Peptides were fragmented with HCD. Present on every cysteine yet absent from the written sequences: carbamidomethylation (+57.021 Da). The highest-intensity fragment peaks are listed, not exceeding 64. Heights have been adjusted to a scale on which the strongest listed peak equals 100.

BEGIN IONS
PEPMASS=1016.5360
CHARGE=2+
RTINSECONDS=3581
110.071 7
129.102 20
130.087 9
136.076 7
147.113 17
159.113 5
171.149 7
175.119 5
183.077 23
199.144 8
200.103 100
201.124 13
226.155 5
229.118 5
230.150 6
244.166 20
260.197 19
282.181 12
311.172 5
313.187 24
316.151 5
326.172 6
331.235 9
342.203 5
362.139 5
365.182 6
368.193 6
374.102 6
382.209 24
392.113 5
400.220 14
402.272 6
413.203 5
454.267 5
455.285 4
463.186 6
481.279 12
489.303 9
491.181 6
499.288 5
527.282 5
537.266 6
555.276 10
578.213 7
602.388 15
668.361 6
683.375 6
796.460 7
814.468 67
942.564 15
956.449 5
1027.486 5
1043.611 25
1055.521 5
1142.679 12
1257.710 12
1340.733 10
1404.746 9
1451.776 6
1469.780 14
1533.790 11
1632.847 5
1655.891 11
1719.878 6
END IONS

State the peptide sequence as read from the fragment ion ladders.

The neutral mass of the precursor (m/z 1016.5360, 2+) is 2031.057 Da.

From a start of water plus a proton (19.018), the y ions read from the C-terminal end:
y1 147.113: +128.095 = K
y2 260.197: +113.084 = L/I
y3 331.235: +71.038 = A
y4 402.272: +71.037 = A
y5 489.303: +87.031 = S
y6 602.388: +113.085 = L/I
y8 814.468: +212.080 = perhaps D + P (order unknown)
y9 942.564: +128.096 = K
y10 1043.611: +101.047 = T
y11 1142.679: +99.068 = V
y12 1257.710: +115.031 = D
y13 1404.746: +147.036 = M(+15.99)
y14 1533.790: +129.044 = E
y15 1632.847: +99.057 = V
y16 1719.878: +87.031 = S
Remaining mass between the last y ion and MH+: 312.19 = possibly R + R

b series, read from the N-terminus, starting from a proton (1.007):
b2 200.103: +199.096 = perhaps A + Q (order unknown)
b3 313.187: +113.084 = L/I
b4 400.220: +87.033 = S
b5 499.288: +99.068 = V

So far the sequence reads [gap 199.096]LSVEM(ox)DVTK[gap 212.080]LSAALK, with masses in place of the unread parts. I and L are not distinguished.

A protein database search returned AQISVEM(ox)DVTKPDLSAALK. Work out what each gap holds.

- AQ: calculated 199.096, observed 199.096
- PD: calculated 212.080, observed 212.080
The whole peptide comes to 2031.056 Da, against 2031.057 measured.

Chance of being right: 0.99
Identified fragments:
200.103 b(2)
814.468 y(8)
1043.611 y(10)
382.209 b(4)-H2O
313.187 b(3)
183.077 b(2)-NH3
129.102 y(1)-H2O
260.197 y(2)
147.113 y(1)
602.388 y(6)
942.564 y(9)
400.220 b(4)
1469.780 y(14)-CH4SO
201.124 int IS
1142.679 y(11)
1257.710 y(12)
481.279 b(5)-H2O
1533.790 y(14)
1655.891 y(16)-CH4SO
555.276 int PDLSAA
130.087 y(1)-NH3
331.235 y(3)
489.303 y(5)
1404.746 y(13)
796.460 y(8)-H2O
326.172 int PDL
374.102 int EM(ox)D-H2O
230.150 int TK
491.181 int VEM(ox)D
402.272 y(4)
463.186 int SVEM(ox)
1719.878 y(16)
226.155 int KP
413.203 int PDLS
499.288 b(5)
316.151 int SVE
392.113 int EM(ox)D
454.267 int KPDL
1632.847 y(15)
362.139 int M(ox)DV
229.118 int VE